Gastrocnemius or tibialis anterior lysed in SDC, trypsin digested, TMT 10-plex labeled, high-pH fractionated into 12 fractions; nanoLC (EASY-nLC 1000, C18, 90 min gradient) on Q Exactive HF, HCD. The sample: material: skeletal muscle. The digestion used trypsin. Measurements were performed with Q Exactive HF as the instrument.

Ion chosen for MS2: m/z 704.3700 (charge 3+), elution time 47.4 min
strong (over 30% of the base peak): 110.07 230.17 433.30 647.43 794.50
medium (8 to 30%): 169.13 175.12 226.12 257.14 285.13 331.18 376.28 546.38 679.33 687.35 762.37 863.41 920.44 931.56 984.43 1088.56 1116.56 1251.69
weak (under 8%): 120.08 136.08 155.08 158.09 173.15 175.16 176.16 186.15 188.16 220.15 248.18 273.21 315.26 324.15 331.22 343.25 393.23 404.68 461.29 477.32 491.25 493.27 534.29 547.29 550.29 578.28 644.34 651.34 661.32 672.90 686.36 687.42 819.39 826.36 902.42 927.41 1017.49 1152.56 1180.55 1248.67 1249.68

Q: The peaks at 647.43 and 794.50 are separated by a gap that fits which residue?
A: Measured gap 147.07 versus residue mass 147.07: a match to phenylalanine (F).

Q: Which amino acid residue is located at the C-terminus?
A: Lysine, K.

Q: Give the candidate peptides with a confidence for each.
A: [+229.1629]-TC[+57.0215]STM[+15.9949]TGPVHFTIGK[+229.1629] - 90%

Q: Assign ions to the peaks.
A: {"y1": 376.28, "y2": 433.30, "y3": 546.38, "y4": 647.43, "y5": 794.50, "y6": 931.56, "b1": 331.22, "b2": 491.25, "b3": 578.28, "b4": 679.33, "b5": 826.36, "b6": 927.41, "b7": 984.43, "b9": 1180.55, "b4-H2O": 661.32, "b5-CH4SO": 762.37, "b6-CH4SO": 863.41, "b7-CH4SO": 920.44, "b8-CH4SO": 1017.49, "b9-CH4SO": 1116.56, "a3": 550.29, "a4": 651.34, "a9": 1152.56, "GP internal": 155.08, "HF-CO internal": 257.14, "HF internal": 285.13, "imm. H": 110.07, "imm. F": 120.08, "intact tag": 230.17}